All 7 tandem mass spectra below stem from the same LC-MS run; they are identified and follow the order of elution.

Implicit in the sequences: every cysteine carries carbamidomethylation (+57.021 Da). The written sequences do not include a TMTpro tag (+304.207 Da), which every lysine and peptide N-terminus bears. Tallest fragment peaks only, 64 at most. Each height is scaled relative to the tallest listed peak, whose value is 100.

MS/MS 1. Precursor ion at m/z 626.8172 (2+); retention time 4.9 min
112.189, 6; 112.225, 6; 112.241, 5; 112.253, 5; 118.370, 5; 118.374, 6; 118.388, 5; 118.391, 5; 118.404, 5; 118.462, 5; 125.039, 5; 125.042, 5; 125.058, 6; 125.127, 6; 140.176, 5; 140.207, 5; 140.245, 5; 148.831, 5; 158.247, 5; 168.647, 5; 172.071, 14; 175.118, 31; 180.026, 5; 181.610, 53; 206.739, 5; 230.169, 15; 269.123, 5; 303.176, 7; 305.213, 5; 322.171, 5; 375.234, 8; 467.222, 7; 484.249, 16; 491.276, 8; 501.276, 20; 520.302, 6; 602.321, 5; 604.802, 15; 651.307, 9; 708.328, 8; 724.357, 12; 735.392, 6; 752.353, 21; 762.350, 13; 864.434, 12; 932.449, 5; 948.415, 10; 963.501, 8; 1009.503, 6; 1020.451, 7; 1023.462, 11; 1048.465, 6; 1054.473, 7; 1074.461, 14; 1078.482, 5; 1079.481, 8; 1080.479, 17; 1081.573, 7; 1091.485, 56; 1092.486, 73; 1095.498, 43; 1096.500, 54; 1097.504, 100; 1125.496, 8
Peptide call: GECTPTQR
How sure: confident, 99%
Bonds covered: 5 of 7; Protein match: Nuclear pore membrane glycoprotein 210 (NUP210, Q8TEM1); Residues whose order the peaks leave open: G1-E2, P5-T6
Peak assignments:
* 175.118 = y1
* 303.176 = y2
* 305.213 = cleaved tag
* 484.249 = y4-NH3
* 491.276 = b2
* 501.276 = y4
* 602.321 = y5
* 651.307 = b3
* 724.357 = a4
* 752.353 = b4
* 762.350 = y6
* 932.449 = b6-H2O

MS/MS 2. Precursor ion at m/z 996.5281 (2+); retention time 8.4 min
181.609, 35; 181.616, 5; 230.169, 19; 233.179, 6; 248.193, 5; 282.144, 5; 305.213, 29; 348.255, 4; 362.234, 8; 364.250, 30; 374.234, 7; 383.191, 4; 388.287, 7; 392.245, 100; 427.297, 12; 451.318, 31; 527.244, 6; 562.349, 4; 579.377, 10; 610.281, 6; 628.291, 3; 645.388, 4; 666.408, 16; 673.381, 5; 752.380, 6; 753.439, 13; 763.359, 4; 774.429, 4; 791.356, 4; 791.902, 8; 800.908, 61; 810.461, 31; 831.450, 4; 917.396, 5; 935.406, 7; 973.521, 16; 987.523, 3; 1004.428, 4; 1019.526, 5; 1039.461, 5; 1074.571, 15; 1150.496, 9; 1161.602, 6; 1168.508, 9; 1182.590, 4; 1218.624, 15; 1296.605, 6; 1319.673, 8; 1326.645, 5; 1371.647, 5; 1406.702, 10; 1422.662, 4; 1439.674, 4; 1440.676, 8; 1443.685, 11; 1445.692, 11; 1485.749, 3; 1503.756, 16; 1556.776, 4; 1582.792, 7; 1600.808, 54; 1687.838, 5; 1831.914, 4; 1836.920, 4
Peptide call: SPPSTGSTYGSSQK
How sure: confident, 99%
Bonds covered: 13 of 13; Protein match: Thyroid hormone receptor-associated protein 3 (THRAP3, Q9Y2W1); Residues whose order the peaks leave open: none
Peak assignments:
* 282.144 = int(PPS)
* 305.213 = cleaved tag
* 364.250 = a1
* 383.191 = int(PPST)
* 392.245 = b1
* 451.318 = y1
* 527.244 = int(PPSTGS)
* 562.349 = y2-NH3
* 579.377 = y2
* 645.388 = a4
* 666.408 = y3
* 673.381 = b4
* 752.380 = y12++
* 753.439 = y4
* 774.429 = b5
* 791.902 = y13-H2O++
* 800.908 = y13++
* 810.461 = y5
* 831.450 = b6
* 973.521 = y6
* 987.523 = precursor-H2O++
* 1019.526 = b8
* 1074.571 = y7
* 1161.602 = y8
* 1182.590 = b9
* 1218.624 = y9
* 1319.673 = y10
* 1326.645 = b11
* 1406.702 = y11
* 1485.749 = y12-H2O
* 1503.756 = y12
* 1582.792 = y13-H2O
* 1600.808 = y13

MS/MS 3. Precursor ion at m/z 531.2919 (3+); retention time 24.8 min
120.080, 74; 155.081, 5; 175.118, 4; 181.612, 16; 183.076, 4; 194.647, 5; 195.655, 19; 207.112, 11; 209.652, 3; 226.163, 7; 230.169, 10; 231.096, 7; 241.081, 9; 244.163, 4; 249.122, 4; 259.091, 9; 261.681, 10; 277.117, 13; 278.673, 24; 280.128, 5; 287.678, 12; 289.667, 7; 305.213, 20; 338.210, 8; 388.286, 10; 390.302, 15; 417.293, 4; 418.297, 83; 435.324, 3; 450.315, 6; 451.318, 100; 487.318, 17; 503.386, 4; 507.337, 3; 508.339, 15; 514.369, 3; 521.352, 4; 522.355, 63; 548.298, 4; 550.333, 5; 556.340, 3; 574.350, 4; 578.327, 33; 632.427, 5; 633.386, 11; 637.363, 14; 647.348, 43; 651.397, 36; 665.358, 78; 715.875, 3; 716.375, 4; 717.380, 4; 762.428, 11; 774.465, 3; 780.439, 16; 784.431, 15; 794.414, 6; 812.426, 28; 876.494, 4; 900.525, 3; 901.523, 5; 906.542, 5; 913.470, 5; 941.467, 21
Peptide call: ICSFEEAK
How sure: confident, 99%
Bonds covered: 7 of 7; Protein match: Serine/threonine-protein phosphatase 2B catalytic subunit beta isoform (PPP3CB, P16298); Residues whose order the peaks leave open: none
Peak assignments:
* 120.080 = imm F
* 226.163 = y1++
* 231.096 = int(EE-CO)
* 241.081 = int(EE-H2O)
* 249.122 = int(FE-CO)
* 259.091 = int(EE)
* 261.681 = y2++
* 277.117 = int(FE)
* 305.213 = cleaved tag
* 390.302 = a1
* 418.297 = b1
* 451.318 = y1
* 522.355 = y2
* 550.333 = a2
* 578.327 = b2
* 633.386 = y3-H2O
* 637.363 = a3
* 647.348 = b3-H2O
* 651.397 = y3
* 665.358 = b3
* 762.428 = y4-H2O
* 780.439 = y4
* 784.431 = a4
* 794.414 = b4-H2O
* 812.426 = b4
* 913.470 = a5
* 941.467 = b5

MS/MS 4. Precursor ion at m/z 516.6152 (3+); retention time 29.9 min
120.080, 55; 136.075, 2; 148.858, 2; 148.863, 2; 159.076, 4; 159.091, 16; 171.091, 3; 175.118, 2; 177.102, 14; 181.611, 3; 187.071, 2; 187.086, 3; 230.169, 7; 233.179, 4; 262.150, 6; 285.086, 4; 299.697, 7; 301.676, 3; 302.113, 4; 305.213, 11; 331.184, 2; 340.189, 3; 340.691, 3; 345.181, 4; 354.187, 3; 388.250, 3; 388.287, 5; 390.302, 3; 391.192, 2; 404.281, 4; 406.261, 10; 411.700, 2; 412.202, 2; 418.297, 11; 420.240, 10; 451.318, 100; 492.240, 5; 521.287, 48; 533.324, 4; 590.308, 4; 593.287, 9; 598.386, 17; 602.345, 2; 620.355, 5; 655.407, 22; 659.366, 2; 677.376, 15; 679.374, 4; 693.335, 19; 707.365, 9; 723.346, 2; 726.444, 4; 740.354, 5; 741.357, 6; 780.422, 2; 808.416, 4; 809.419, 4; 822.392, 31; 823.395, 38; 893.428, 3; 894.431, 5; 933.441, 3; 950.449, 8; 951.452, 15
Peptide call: TDWDAGFK
How sure: confident, 99%
Bonds covered: 7 of 7; Protein match: Nuclear cap-binding protein subunit 2 (NCBP2, P52298); Residues whose order the peaks leave open: none
Peak assignments:
* 120.080 = imm F
* 159.076 = int(DA-CO)
* 159.091 = imm W
* 187.071 = int(DA)
* 299.697 = y2++
* 302.113 = int(DW)
* 305.213 = cleaved tag
* 406.261 = b1
* 451.318 = y1
* 521.287 = b2
* 598.386 = y2
* 655.407 = y3
* 679.374 = a3
* 707.365 = b3
* 726.444 = y4
* 822.392 = b4
* 893.428 = b5
* 950.449 = b6

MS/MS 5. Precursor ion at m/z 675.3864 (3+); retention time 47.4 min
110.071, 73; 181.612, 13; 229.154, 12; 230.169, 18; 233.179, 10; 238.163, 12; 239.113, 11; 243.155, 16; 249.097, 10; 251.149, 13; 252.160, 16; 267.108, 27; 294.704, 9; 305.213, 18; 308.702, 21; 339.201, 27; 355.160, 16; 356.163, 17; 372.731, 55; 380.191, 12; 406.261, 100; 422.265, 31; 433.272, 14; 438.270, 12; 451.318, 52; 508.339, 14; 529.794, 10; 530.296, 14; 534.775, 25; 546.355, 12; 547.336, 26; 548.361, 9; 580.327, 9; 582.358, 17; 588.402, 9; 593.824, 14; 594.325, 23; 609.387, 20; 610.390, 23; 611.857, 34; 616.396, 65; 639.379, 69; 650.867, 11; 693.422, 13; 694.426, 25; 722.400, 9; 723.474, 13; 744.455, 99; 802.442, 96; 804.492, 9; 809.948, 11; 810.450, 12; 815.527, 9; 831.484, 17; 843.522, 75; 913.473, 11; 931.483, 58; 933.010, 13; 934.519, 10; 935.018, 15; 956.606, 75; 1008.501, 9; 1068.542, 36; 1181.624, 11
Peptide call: TPIQVLHEYGMK
How sure: confident, 99%
Bonds covered: 10 of 11; Protein match: Interferon-inducible double-stranded RNA-dependent protein kinase activator A (PRKRA, O75569); Residues whose order the peaks leave open: P2-I3
Peak assignments:
* 110.071 = imm H
* 239.113 = int(HE-CO)
* 249.097 = int(HE-H2O)
* 251.149 = int(LH)
* 267.108 = int(HE)
* 305.213 = cleaved tag
* 339.201 = int(PIQ)
* 380.191 = int(LHE)
* 406.261 = b1
* 438.270 = int(PIQV)
* 451.318 = y1
* 534.775 = y6++
* 547.336 = b7++
* 582.358 = y2
* 588.402 = a3
* 611.857 = b8++
* 616.396 = b3
* 639.379 = y3
* 744.455 = b4
* 802.442 = y4
* 809.948 = y11++
* 810.450 = y11++ isotope
* 815.527 = a5
* 843.522 = b5
* 913.473 = y5-H2O
* 931.483 = y5
* 956.606 = b6
* 1068.542 = y6
* 1181.624 = y7

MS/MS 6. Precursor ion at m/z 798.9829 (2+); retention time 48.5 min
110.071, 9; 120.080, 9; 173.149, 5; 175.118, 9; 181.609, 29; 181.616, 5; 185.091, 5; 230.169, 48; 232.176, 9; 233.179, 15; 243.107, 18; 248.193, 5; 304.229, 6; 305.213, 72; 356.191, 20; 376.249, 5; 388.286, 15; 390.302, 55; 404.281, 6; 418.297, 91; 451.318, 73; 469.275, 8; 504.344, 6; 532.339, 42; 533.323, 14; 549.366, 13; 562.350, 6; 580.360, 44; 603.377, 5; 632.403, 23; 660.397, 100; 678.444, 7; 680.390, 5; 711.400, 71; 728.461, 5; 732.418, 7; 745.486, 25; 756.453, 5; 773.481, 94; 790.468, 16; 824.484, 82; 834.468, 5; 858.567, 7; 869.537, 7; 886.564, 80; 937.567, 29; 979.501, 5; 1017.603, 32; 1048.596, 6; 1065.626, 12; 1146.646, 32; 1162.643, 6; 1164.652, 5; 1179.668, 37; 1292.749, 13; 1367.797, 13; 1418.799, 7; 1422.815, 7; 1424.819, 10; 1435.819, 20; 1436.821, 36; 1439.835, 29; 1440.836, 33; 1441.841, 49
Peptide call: INQILMEK
How sure: confident, 99%
Bonds covered: 7 of 7; Protein match: Integrator complex subunit 3 (INTS3, Q68E01); Residues whose order the peaks leave open: none
Peak assignments:
* 243.107 = int(NQ)
* 305.213 = cleaved tag
* 356.191 = int(NQI)
* 390.302 = a1
* 418.297 = b1
* 451.318 = y1
* 469.275 = int(NQIL)
* 504.344 = a2
* 532.339 = b2
* 562.350 = y2-H2O
* 580.360 = y2
* 632.403 = a3
* 660.397 = b3
* 711.400 = y3
* 745.486 = a4
* 756.453 = b4-NH3
* 773.481 = b4
* 790.468 = precursor-NH3++
* 824.484 = y4
* 858.567 = a5
* 869.537 = b5-NH3
* 886.564 = b5
* 937.567 = y5
* 1017.603 = b6
* 1048.596 = y6-NH3
* 1065.626 = y6
* 1146.646 = b7
* 1162.643 = y7-NH3
* 1179.668 = y7

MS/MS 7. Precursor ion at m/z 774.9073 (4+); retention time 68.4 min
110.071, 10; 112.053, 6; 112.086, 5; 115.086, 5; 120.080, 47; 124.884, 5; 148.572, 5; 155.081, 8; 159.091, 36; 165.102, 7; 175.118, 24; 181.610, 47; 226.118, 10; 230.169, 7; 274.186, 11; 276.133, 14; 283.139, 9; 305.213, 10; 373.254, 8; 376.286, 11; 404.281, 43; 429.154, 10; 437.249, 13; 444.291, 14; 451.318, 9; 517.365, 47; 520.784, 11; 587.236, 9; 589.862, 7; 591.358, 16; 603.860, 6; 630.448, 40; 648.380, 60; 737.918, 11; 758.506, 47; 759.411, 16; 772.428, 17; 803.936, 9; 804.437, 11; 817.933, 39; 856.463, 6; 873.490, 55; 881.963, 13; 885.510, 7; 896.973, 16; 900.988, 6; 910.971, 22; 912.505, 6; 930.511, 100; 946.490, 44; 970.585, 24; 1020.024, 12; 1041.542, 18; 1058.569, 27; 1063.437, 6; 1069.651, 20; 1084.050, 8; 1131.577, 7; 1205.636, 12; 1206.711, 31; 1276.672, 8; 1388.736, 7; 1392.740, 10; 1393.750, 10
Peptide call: VILQPDVHPGNCWAFQGPQGFAVVR
How sure: confident, 99%
Bonds covered: 20 of 24; Protein match: SUN domain-containing protein 2 (SUN2, Q9UH99); Residues whose order the peaks leave open: P5-D6, P9-N11, P18-Q19
Peak assignments:
* 110.071 = imm H
* 112.086 = imm R-NH3
* 120.080 = imm F
* 155.081 = int(PG)
* 159.091 = imm W
* 175.118 = y1
* 226.118 = int(QP)
* 274.186 = y2
* 276.133 = int(FQ)
* 283.139 = int(QGP)
* 305.213 = cleaved tag
* 373.254 = y3
* 376.286 = a1
* 404.281 = b1
* 429.154 = int(PGNC)
* 437.249 = y8++
* 444.291 = y4
* 517.365 = b2
* 591.358 = y5
* 603.860 = b8++
* 630.448 = b3
* 648.380 = y6
* 737.918 = b11++
* 758.506 = b4
* 759.411 = y7-NH3
* 817.933 = b12++
* 856.463 = y8-NH3
* 873.490 = y8
* 910.971 = b13++
* 930.511 = y9
* 946.490 = b14++
* 970.585 = b6
* 1020.024 = b15++
* 1041.542 = y10-NH3
* 1058.569 = y10
* 1069.651 = b7
* 1084.050 = b16++
* 1205.636 = y11
* 1206.711 = b8
* 1276.672 = y12

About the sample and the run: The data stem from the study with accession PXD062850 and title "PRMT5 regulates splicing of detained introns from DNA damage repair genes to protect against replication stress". This sample is of Homo sapiens origin. Urea lysis, reduction and alkylation, chloroform-methanol precipitation, LysC/trypsin digestion, TMT labelling, basic pH reversed-phase fractionation (96 concatenated to 24, 12 analysed), LC-MS/MS on Orbitrap Eclipse. Experimental condition: material: Merkel cell carcinoma cells. Proteolysis was carried out with trypsin. MS2 spectra: HCD, acquired on Orbitrap Eclipse.